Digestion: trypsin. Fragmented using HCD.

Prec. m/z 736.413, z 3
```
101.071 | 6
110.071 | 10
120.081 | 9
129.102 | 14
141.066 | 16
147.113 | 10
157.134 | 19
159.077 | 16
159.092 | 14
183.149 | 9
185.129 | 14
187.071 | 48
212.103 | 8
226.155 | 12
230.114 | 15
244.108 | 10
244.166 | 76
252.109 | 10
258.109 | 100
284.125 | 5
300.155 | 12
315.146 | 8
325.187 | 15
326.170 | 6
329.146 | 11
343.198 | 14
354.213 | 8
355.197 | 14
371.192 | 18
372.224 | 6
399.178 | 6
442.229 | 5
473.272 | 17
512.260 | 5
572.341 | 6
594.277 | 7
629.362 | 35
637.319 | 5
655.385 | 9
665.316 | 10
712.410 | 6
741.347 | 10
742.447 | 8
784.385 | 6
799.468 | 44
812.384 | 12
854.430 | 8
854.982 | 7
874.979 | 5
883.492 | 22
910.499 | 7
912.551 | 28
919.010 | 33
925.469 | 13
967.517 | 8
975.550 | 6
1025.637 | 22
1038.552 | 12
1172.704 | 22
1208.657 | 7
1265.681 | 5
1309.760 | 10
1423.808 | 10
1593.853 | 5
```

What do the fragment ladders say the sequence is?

The precursor, m/z 736.413 with charge state 3+, has neutral mass 2206.217 Da.

Reading from the C-terminal end, the y series starts at water plus a proton (19.018):
y1 147.113: +128.095 = K
y2 244.166: +97.053 = P
y3 372.224: +128.058 = Q
y4 473.272: +101.048 = T
y5 572.341: +99.069 = V
y6 629.362: +57.021 = G
y7 742.447: +113.085 = L/I
y8 799.468: +57.021 = G
y9 912.551: +113.083 = L/I
y10 1025.637: +113.086 = L/I
y11 1172.704: +147.067 = F
y12 1309.760: +137.056 = H
y13 1423.808: +114.048 = N
What remains between the final y ion and the whole peptide (MH+)? 783.42 = residues not identified by this step

From a start of one proton (1.007), the b ions read from the N-terminal end:
b 187.071: +186.064 = perhaps W, or A + D, or E + G (order unknown)
b 258.109: +71.038 = A
b 371.192: +113.083 = L/I
b 442.229: +71.037 = A

From b 442.229, y 1423.808 and the neutral mass: 342.19 = perhaps R + W (order unknown)

Result: [186.064]ALA[342.19]NHFLLGLGVTQPK, incomplete where a mass is shown. L stands for leucine or isoleucine, which have the same mass.

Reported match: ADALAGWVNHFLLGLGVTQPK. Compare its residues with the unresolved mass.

Gap 186.064 -> AD (186.064)
Gap 342.19 -> GWV (342.169)
Calculated mass 2206.190 Da; observed 2206.217 Da.

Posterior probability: 90%
Identified fragments: 147.113 is y1, 244.166 is y2, 372.224 is y3, 473.272 is y4, 572.341 is y5, 629.362 is y6, 742.447 is y7, 799.468 is y8, 912.551 is y9, 1025.637 is y10, 1172.704 is y11, 1309.760 is y12, 655.385 is y12++, 1423.808 is y13, 712.410 is y13++, 854.982 is y15++, 883.492 is y16++, 919.010 is y17++, 975.550 is y18++, 187.071 is b2, 258.109 is b3, 371.192 is b4, 442.229 is b5, 129.102 is y1-H2O, 226.155 is y2-H2O, 354.213 is y3-H2O, 355.197 is y3-NH3, 874.979 is y16-NH3++, 910.499 is y17-NH3++, 159.077 is a2, 230.114 is a3, 343.198 is a4, 157.134 is internal AL-CO, 185.129 is internal AL, 244.108 is internal GW, 252.109 is internal NH, 300.155 is internal DAL, 315.146 is internal AGW, 399.178 is internal NHF, 512.260 is internal NHFL, 101.071 is imm Q, 110.071 is imm H, 120.081 is imm F, 159.092 is imm W